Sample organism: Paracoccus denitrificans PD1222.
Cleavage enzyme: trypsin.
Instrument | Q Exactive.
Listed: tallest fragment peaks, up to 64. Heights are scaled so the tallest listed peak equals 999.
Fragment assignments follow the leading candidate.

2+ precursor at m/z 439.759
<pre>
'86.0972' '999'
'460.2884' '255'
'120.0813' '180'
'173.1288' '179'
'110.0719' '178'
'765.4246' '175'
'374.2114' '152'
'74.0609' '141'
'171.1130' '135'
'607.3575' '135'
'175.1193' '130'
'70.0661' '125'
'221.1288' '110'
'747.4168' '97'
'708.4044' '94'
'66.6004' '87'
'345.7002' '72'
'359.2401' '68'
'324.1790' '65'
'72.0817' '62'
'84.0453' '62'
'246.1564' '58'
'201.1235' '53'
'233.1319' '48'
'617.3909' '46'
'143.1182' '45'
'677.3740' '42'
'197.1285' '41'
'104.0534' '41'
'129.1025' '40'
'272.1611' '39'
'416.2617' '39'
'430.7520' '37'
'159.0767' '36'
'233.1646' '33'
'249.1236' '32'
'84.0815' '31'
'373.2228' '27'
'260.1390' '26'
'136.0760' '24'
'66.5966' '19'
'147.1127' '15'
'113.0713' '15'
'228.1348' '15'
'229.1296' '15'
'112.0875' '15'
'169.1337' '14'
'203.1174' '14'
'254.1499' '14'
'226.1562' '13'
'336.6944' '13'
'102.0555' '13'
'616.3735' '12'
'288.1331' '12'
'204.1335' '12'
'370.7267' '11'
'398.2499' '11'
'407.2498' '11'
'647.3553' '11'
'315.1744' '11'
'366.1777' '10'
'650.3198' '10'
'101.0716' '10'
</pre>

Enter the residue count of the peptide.
8 residues long.

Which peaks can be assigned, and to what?
- y1, 175.1193
- y2, 246.1564
- y3, 359.2401
- y4, 460.2884
- y5, 607.3575
- y6, 708.4044
- y7, 765.4246
- b2, 171.1130
- b3, 272.1611
- y2-NH3, 229.1296
- y6-H2O²⁺, 345.7002
- y7-H2O, 747.4168
- y7-H2O²⁺, 374.2114
- b3-H2O, 254.1499
- a2, 143.1182
- parent-H2O²⁺, 430.7520
- internal-GT, 159.0767
- internal-TF-CO, 221.1288
- internal-TF, 249.1236
- imm T, 74.0609
- imm L/I, 86.0972
- imm R-NH3, 112.0875
- imm F, 120.0813

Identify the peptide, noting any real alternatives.
LGTFTLAR (confidence 99%)

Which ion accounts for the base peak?
m/z: 86.0972 | Ion: imm L/I | Description: the immonium ion of leucine or isoleucine

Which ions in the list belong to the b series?
b2 and b3.